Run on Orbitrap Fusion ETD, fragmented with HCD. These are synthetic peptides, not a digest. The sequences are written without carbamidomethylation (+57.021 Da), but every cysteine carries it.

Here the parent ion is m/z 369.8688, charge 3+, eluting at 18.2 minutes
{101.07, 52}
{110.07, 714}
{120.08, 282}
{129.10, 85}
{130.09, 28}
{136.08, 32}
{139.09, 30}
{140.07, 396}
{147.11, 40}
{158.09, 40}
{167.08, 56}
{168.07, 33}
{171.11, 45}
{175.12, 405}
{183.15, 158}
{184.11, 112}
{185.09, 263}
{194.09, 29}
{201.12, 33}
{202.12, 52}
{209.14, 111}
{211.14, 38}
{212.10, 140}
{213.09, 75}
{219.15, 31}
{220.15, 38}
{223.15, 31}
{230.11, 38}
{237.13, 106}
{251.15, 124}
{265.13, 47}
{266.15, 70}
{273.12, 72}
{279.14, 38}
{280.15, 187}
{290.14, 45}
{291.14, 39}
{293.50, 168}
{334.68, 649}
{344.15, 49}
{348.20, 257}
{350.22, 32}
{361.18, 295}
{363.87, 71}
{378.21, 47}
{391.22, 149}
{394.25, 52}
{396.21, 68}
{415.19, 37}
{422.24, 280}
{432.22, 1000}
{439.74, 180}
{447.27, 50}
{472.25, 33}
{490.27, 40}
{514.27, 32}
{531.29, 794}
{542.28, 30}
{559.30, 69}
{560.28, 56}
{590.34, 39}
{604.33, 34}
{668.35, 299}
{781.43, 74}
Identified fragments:
175.12	y1
290.14	y2
361.18	y3
432.22	y4
531.29	y5
668.35	y6
334.68	y6(2+)
781.43	y7
391.22	y7(2+)
439.74	y8(2+)
293.50	y8(3+)
490.27	y9(2+)
230.11	b2
158.09	y1-17
273.12	y2-17
344.15	y3-17
415.19	y4-17
212.10	b2-18
213.09	b2-17
422.24	b4-18
559.30	b5-18
560.28	b5-17
280.15	b5-18(2+)
101.07	a1
202.12	a2
363.87	p-18(3+)
171.11	internal VA
183.15	internal PL-28
209.14	internal HV-28
211.14	internal PL
223.15	internal LH-28
237.13	internal HV
251.15	internal LH
348.20	internal PLH
350.22	internal LHV
447.27	internal PLHV
110.07	H immonium
First choice: QTPLHVAADR, probability 99%
Calculated mass: 1106.5833 Da | Precursor error: +1.2 ppm | Matched intensity: 78% | Residues whose order the peaks leave open: none